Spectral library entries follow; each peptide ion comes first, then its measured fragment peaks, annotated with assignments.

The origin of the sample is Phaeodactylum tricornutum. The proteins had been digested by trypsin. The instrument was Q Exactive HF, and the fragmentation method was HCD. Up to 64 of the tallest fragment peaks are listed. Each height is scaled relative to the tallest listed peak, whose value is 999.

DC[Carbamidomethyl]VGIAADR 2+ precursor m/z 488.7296
(101.0717, 107)
(102.0558, 152)
(110.0713, 161)
(112.0877, 86) immonium R-NH3
(115.0870, 98)
(116.0709, 96)
(120.0811, 627)
(127.0868, 481)
(129.0661, 77)
(129.1024, 582)
(130.0864, 214)
(133.0607, 519)
(136.0758, 982)
(141.0658, 43)
(143.1180, 115)
(144.1129, 122)
(147.1132, 329)
(157.0972, 87)
(158.0922, 175) y1-NH3+
(159.0768, 190)
(171.1125, 90)
(173.0921, 44)
(173.1286, 86)
(175.1191, 793) y1+
(181.0972, 191)
(185.0557, 64)
(185.0923, 106)
(199.0720, 44)
(199.1084, 102)
(201.1231, 42)
(213.0868, 219)
(226.1551, 98)
(232.1405, 67)
(234.1466, 63)
(242.1495, 66) internal GIA
(244.1656, 510)
(248.0702, 126) a2+
(258.1079, 70) internal AAD
(259.0383, 89)
(262.1516, 89)
(273.1199, 85) y2-NH3+
(276.0647, 330) b2+
(284.1242, 120)
(289.1632, 71)
(290.1497, 999) y2+
(307.1769, 144)
(312.1553, 138)
(321.6768, 237)
(331.1982, 240)
(344.1577, 67) y3-NH3+
(346.1749, 69)
(349.1822, 98)
(357.2506, 43)
(360.2010, 71)
(381.1779, 86)
(399.1878, 173)
(430.2669, 203)
(432.2191, 205) y4+
(471.2317, 86)
(472.2162, 44)
(545.2947, 233)
(602.3267, 656) y6+
(642.3463, 602)
(701.3942, 362) y7+
Estimated confidence: high, 99%

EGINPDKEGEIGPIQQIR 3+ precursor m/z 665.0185
(101.0714, 162) immonium Q
(102.0554, 246) a1+
(110.0717, 228)
(120.0811, 578)
(127.0867, 194)
(129.0657, 207)
(129.1023, 526)
(130.0863, 160)
(136.0758, 699)
(143.1179, 66)
(147.1130, 263)
(155.0817, 209)
(159.0761, 113) a2+
(169.0606, 158) b2-H2O+
(169.1335, 124)
(171.0757, 61)
(171.1125, 118)
(175.1191, 522) y1+
(183.1497, 202)
(187.0715, 235) b2+
(197.1283, 68)
(201.1022, 151)
(201.1230, 153)
(213.0869, 104)
(215.1029, 67)
(215.1391, 59)
(218.1503, 113)
(226.1178, 102)
(228.1347, 159)
(233.1308, 149)
(240.1343, 58)
(254.1499, 271)
(258.1085, 205)
(258.1420, 60)
(273.1602, 63)
(282.1445, 62) b3-H2O+
(288.2012, 150) y2+
(302.1979, 125)
(314.1841, 152)
(341.1804, 166) internal PDK
(377.7315, 233) y6++
(416.2623, 195) y3+
(544.3217, 568) y4+
(602.2919, 292)
(627.3060, 139)
(656.2803, 183)
(656.3620, 180)
(656.8599, 204)
(657.3975, 302) y5+
(725.3882, 148)
(741.3705, 65)
(754.4609, 609) y6+
(758.4139, 58)
(790.3943, 155)
(811.4799, 999) y7+
(813.4756, 64)
(855.4313, 126)
(887.4553, 131)
(924.5723, 204) y8+
(925.5546, 133)
(958.4919, 315)
(1052.4680, 67) b10-NH3+
(1110.6313, 215) y10+
(1239.6522, 124) y11+
Estimated confidence: high, 99%

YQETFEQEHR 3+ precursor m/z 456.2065
(101.0713, 26) immonium Q
(102.0551, 70) immonium E
(110.0717, 133) immonium H
(112.0873, 40) immonium R-NH3
(119.0494, 86)
(120.0809, 325) immonium F
(126.0917, 21)
(127.0865, 45)
(129.0654, 21)
(129.1023, 219)
(130.0862, 62)
(136.0757, 999) immonium Y
(136.0877, 25)
(140.0706, 39)
(141.0656, 17)
(145.0604, 18)
(147.0440, 77)
(147.1124, 67)
(155.0811, 17)
(158.0916, 39) y1-NH3+
(159.0764, 20)
(169.1336, 20)
(175.1189, 295) y1+
(181.0970, 118)
(185.0913, 43)
(186.1234, 23)
(195.0753, 23)
(199.0725, 33)
(210.0201, 24)
(212.1030, 51)
(213.0858, 44)
(218.1498, 18)
(221.1283, 67) internal TF-CO
(239.0878, 25)
(240.0968, 46) internal QE-H2O
(241.0805, 22)
(249.1251, 25) internal TF
(249.1589, 105)
(256.0915, 20)
(258.0752, 20)
(258.1073, 25) internal QE
(262.1500, 46)
(272.1701, 16)
(275.1018, 22) b2-NH3+
(276.6306, 18) y4-NH3++
(279.1421, 48)
(292.1277, 43) b2+
(312.1774, 131) y2+
(317.1928, 23)
(340.6570, 20) y5-H2O++
(342.1314, 17)
(343.2313, 20)
(420.2216, 90)
(441.2199, 60) y3+
(506.2804, 22)
(552.2507, 40) y4-NH3+
(557.2729, 55)
(569.2752, 113) y4+
(680.3098, 41) y5-H2O+
(681.3000, 25) y5-NH3+
(698.3192, 106) y5+
(785.3937, 22)
(845.3936, 92) y6+
(946.4348, 22) y7+
Estimated confidence: high, 99%

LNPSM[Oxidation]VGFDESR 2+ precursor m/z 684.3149
(101.0710, 215)
(102.0550, 148) immonium E
(127.0866, 369)
(129.1021, 461)
(130.0860, 181)
(136.0753, 452)
(141.1018, 439)
(145.0968, 792)
(147.1121, 255)
(155.0811, 155)
(157.0966, 236)
(169.0967, 591)
(173.0917, 607)
(175.1186, 760) y1+
(183.1125, 383)
(185.0915, 272)
(211.1069, 189) b2-NH3+
(213.0860, 163)
(215.1381, 504)
(226.1183, 148)
(228.1335, 313) b2+
(230.1132, 170)
(240.1343, 270)
(246.1816, 159)
(248.1602, 145)
(262.1500, 361) y2+
(284.1234, 155)
(288.2020, 915)
(302.1339, 155)
(314.1146, 203) internal PSM[Oxidation]-H2O
(323.1706, 139)
(332.1275, 290) internal PSM[Oxidation]
(359.0274, 163)
(383.2023, 186)
(385.1736, 145)
(391.1916, 329) y3+
(400.2287, 640)
(402.1961, 151)
(475.2853, 222)
(499.2953, 186)
(538.7515, 141) y10-CH4SO++
(546.3235, 155)
(570.7520, 150) y10++
(647.3716, 213)
(653.2902, 142) y5+
(710.3069, 999) y6+
(748.4158, 256)
(784.4346, 183)
(807.4468, 140)
(809.3706, 643) y7+
(819.4559, 259)
(890.4918, 179)
(891.4934, 182)
(892.4102, 275) y8-CH4SO+
(923.4797, 150)
(956.4035, 156) y8+
(979.4468, 361) y9-CH4SO+
(987.5382, 285)
(988.5471, 310)
(1028.5035, 149)
(1043.4398, 217) y9+
(1076.4955, 592) y10-CH4SO+
(1122.5746, 197)
(1140.4935, 176) y10+
Estimated confidence: high, 99%

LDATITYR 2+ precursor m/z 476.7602
(101.0713, 163)
(102.0553, 346)
(115.0866, 71)
(120.0807, 761)
(127.0866, 184)
(129.1022, 999)
(130.0863, 424)
(136.0756, 675) immonium Y
(140.0704, 164)
(141.0657, 247)
(141.1018, 494)
(147.1125, 746)
(155.0814, 69)
(157.1331, 237)
(158.0925, 177) y1-NH3+
(159.0763, 194)
(159.0918, 203)
(159.1127, 185)
(171.1125, 67)
(173.0914, 228)
(173.1283, 74)
(175.1190, 746) y1+
(183.1126, 262)
(185.0914, 147)
(185.1290, 73)
(187.0710, 137)
(199.0716, 70)
(201.0868, 117)
(201.1232, 523) a2+
(203.1025, 519)
(207.1133, 68)
(218.1494, 140)
(223.1062, 64)
(226.1190, 126)
(229.1178, 280) b2+
(230.1149, 138)
(230.1495, 73)
(231.0975, 79)
(234.1231, 77)
(240.1343, 165)
(245.1236, 119)
(248.1603, 412)
(251.1025, 144)
(262.1221, 173)
(272.1726, 75)
(274.1867, 130)
(302.1131, 69)
(319.1611, 189)
(347.2279, 208)
(359.1906, 155)
(375.2007, 224)
(376.2098, 75)
(432.2422, 144)
(439.2317, 103) y3+
(448.2483, 124)
(503.2808, 132)
(549.2960, 147)
(552.3142, 163) y4+
(653.3581, 158) y5+
(654.3115, 142)
(666.3447, 200)
(724.3931, 166) y6+
(839.4184, 170) y7+
(840.4002, 143)
Estimated confidence: high, 99%